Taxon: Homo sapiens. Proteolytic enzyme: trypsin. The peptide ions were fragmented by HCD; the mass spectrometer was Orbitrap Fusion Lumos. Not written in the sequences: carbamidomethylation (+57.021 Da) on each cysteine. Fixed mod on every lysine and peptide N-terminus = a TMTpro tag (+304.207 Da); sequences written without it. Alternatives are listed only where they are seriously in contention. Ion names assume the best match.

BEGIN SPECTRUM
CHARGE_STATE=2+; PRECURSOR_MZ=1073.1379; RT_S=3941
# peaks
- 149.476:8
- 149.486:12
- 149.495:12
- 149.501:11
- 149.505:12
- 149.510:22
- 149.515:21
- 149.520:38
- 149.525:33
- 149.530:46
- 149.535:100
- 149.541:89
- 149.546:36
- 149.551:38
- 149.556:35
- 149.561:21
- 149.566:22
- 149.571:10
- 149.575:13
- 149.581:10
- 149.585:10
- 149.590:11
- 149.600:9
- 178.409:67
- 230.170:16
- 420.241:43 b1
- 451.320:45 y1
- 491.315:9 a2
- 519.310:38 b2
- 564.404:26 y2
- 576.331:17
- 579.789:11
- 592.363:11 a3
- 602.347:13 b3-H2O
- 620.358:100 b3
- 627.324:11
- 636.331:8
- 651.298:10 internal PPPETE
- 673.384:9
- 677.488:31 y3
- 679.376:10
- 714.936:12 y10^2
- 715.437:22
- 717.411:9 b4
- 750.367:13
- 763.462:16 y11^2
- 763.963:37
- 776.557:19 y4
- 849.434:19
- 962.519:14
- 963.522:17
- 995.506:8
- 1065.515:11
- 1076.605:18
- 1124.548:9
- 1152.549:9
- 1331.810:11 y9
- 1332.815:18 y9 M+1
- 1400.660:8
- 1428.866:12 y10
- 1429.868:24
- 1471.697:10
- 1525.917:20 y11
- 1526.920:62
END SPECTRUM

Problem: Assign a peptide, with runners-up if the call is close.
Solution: DVTPPPETEVVLIK
Reliability: almost certain, 99%
Further peaks fit a co-eluting peptide: NEQAFEEVFQNANFR [z=2] - y8 995.506, y9 1124.548, b7 1152.549, y11 1400.660, y12 1471.697